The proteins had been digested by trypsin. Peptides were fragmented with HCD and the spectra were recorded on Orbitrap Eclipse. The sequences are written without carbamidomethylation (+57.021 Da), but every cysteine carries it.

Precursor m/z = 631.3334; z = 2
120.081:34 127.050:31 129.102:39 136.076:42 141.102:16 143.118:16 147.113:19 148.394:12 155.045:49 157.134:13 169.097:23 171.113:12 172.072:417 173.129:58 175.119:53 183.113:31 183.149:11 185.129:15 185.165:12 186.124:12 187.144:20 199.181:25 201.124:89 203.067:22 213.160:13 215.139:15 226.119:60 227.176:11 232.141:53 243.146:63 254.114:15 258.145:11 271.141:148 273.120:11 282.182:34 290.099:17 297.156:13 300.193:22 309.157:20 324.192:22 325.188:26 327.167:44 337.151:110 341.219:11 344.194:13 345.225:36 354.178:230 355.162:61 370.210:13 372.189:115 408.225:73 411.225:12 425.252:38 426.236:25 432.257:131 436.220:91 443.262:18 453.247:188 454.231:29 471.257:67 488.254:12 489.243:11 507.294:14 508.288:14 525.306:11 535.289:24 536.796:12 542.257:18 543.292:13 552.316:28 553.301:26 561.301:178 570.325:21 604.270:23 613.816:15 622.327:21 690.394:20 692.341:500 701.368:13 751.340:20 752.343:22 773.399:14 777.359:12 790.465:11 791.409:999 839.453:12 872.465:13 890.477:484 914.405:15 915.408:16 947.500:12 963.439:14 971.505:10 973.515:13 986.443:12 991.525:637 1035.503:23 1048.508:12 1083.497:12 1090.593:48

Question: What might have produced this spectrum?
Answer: {"GNVTVVMESIGR": "99%"}

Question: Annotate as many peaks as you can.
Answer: y1 175.119, y2 232.141, y3 345.225, y4 432.257, y5 561.301, y6 692.341, y7 791.409, y8 890.477, y9 991.525, y10 1090.593, b2 172.072, b3 271.141, b4 372.189, b5 471.257, b6 570.325, b7 701.368, y5-H2O 543.292, y7-H2O 773.399, y8-H2O 872.465, y9-H2O 973.515, y10-H2O²⁺ 536.796, b2-NH3 155.045, b3-NH3 254.114, b4-H2O 354.178, b4-NH3 355.162, b5-H2O 453.247, b5-NH3 454.231, b6-H2O 552.316, b6-NH3 553.301, a3 243.146, a4 344.194, a5 443.262, p-H2O²⁺ 622.327, internal IG-CO 143.118, internal IG 171.113, internal VT-CO 173.129, internal VT-H2O 183.113, internal VT 201.124, internal SIG 258.145, internal VTV-H2O 282.182, internal VTV 300.193

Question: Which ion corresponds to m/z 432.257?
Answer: What appears at m/z 432.257 is y4, namely the last 4 residues (SIGR), charge 1+.

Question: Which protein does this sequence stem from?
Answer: Complex I assembly factor ACAD9, mitochondrial (Acad9, A0A061IML4), residues 465 to 476; the same sequence is also encoded elsewhere (other genes: 1).

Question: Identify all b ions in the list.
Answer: b2, b3, b4, b5, b6 and b7.

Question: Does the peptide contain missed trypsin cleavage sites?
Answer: No, none.